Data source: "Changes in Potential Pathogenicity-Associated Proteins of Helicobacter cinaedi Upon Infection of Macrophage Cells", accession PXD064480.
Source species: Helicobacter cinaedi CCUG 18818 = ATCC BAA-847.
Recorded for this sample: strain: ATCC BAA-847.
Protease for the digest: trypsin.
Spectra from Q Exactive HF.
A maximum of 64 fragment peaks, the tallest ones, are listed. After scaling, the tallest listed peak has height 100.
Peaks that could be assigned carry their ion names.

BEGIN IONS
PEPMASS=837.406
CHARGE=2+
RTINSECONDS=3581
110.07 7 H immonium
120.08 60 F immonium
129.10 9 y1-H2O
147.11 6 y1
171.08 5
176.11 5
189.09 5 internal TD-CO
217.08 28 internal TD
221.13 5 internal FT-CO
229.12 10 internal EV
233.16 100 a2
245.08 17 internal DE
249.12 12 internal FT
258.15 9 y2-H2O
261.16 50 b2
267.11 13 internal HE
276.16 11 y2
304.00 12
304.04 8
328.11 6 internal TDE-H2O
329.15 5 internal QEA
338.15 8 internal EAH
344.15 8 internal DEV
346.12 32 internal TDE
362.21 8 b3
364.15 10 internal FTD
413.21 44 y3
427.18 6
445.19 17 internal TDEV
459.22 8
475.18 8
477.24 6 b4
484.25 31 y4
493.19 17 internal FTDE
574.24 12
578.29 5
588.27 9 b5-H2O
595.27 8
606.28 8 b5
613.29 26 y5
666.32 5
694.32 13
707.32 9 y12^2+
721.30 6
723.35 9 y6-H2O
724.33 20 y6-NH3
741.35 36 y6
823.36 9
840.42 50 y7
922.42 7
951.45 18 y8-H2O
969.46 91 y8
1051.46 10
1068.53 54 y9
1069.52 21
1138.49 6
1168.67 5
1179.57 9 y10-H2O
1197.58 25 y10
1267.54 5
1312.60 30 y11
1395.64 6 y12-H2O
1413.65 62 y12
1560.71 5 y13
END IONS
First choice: IFTDEVEVQEAHEK
Confidence: confident
Theoretical neutral mass: 1672.7944 Da
Matched intensity: 86%
Cleavages seen: 13 of 13
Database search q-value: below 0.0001
Measured neutral mass: 1672.797 Da
Residues whose order the peaks leave open: none